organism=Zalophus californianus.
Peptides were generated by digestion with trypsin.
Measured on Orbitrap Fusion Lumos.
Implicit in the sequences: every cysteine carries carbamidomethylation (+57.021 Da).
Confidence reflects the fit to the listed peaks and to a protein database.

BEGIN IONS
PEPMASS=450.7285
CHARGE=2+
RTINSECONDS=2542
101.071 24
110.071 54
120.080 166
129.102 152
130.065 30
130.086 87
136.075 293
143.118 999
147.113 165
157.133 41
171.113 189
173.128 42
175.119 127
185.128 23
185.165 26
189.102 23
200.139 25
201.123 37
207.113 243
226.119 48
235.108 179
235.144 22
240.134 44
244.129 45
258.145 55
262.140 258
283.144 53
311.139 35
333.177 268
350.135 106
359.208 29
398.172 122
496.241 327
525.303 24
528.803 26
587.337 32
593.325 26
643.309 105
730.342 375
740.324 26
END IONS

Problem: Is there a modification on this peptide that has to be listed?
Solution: Modifications to report: none.

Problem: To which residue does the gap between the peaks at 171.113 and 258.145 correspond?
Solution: They sit 87.032 apart, and that matches serine (S) (residue mass 87.032).

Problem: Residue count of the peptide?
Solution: Peptide length = 8 residues.

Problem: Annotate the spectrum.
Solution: y1 +K (147.113), y2 +D (262.140), y3 +A (333.177), y4 +Y (496.241), y5 +F (643.309), y6 +S (730.342), b2 +GL (171.113), b3 +S (258.145), y1-H2O (129.102), y1-NH3 (130.086), y2-H2O (244.129), b3-H2O (240.134), a2 (143.118), int. LS-CO (173.128), int. LS (201.123), int. SF-CO (207.113), int. SF (235.108), int. FY-CO (283.144), int. FY (311.139), int. YAD (350.135), int. SFY (398.172), immonium F (120.080), immonium Y (136.075)

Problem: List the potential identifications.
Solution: GLSFYADK (almost certain, 99%)

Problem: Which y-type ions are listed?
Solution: y1, y2, y3, y4, y5 and y6.

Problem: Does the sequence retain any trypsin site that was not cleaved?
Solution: No site was missed.

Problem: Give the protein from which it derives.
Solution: Alpha-1-acid glycoprotein (ORM1, A0A6J2EPK7), residues 142 to 149.

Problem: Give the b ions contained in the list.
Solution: b2 and b3.